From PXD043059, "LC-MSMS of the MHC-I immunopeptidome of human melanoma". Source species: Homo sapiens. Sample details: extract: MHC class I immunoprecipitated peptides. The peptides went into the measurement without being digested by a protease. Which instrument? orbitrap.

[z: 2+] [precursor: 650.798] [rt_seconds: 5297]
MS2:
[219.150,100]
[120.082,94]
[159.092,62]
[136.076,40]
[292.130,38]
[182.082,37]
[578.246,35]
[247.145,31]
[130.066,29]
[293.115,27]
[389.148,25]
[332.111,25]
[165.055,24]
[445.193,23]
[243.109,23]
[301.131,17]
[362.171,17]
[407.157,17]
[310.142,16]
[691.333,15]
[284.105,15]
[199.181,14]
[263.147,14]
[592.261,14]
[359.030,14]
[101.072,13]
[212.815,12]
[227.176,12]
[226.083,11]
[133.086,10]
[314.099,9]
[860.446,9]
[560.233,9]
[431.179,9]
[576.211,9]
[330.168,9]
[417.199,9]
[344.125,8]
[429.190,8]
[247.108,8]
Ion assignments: 182.08 -> y1 +Y; 310.14 -> y2 +Q; 247.15 -> b2 +FV; 362.17 -> b3 +D; 578.25 -> b5 +TD; 691.33 -> b6 +I; 292.13 -> y2-H2O; 293.12 -> y2-NH3; 407.16 -> y3-NH3; 560.23 -> b5-H2O; 219.15 -> a2; 243.11 -> int. NQ; 301.13 -> int. WN; 314.10 -> int. DTD-H2O; 330.17 -> int. TDI; 332.11 -> int. DTD; 429.19 -> int. WNQ; 431.18 -> int. VDTD; 445.19 -> int. DTDI; 101.07 -> Imm-Q; 120.08 -> Imm-F; 136.08 -> Imm-Y; 159.09 -> Imm-W
Peptide matches: {"FVDTDIWNQY": 0.99}
Chemical formula: C61H81N13O19; Calculated monoisotopic mass: 1299.5772 Da; Intensity explained: 74%; Backbone bonds with an ion: 6 of 9; Protein: Damage-control phosphatase ARMT1 (ARMT1, Q9H993); Organism: Homo sapiens; Stretches of unproven order: F1-V2, T4-D5, W7-N8